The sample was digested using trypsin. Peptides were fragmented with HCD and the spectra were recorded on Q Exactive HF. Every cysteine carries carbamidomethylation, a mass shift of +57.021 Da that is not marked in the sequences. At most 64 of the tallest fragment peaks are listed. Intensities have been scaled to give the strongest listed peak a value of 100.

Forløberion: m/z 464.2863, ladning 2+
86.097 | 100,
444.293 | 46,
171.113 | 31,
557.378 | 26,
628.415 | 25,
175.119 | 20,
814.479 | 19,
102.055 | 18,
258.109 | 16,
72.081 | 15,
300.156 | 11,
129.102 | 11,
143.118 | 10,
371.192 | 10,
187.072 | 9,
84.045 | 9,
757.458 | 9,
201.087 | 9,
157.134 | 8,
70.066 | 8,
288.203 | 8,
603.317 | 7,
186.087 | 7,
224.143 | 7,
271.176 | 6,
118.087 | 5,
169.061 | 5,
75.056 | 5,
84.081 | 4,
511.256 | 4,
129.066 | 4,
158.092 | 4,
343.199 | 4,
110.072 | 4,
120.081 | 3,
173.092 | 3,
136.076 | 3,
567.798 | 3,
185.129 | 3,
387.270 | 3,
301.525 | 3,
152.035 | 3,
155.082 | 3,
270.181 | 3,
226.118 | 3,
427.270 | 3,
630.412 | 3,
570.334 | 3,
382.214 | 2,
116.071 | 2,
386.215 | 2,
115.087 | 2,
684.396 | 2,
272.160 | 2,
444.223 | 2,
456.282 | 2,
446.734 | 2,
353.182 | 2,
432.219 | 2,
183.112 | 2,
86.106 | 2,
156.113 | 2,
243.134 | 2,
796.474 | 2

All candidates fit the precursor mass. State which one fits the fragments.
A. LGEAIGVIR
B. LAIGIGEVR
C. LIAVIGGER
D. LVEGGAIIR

LGEAIGVIR, labeled A. The matched b and y ions number 11 for A, 3 for B, 2 for C and 3 for D.

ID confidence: almost certain
Ions assigned: imm L/I at 86.10; y4+ at 444.29; b2+ at 171.11; y5+ at 557.38; y6+ at 628.42; y1+ at 175.12; y8+ at 814.48; imm E at 102.06; internal GEA at 258.11; imm V at 72.08; b3+ at 300.16; a2+ at 143.12; b4+ at 371.19; internal GE at 187.07; imm E-H2O at 84.05; y7+ at 757.46; internal EA at 201.09; internal AI-CO at 157.13; y2+ at 288.20; y2-NH3+ at 271.18; internal GE-H2O at 169.06; y1-NH3+ at 158.09; a4+ at 343.20; internal EA-CO at 173.09; internal AI at 185.13; y3+ at 387.27; internal IGV at 270.18; y4-NH3+ at 427.27; a3+ at 272.16; b4-H2O+ at 353.18; y8-H2O+ at 796.47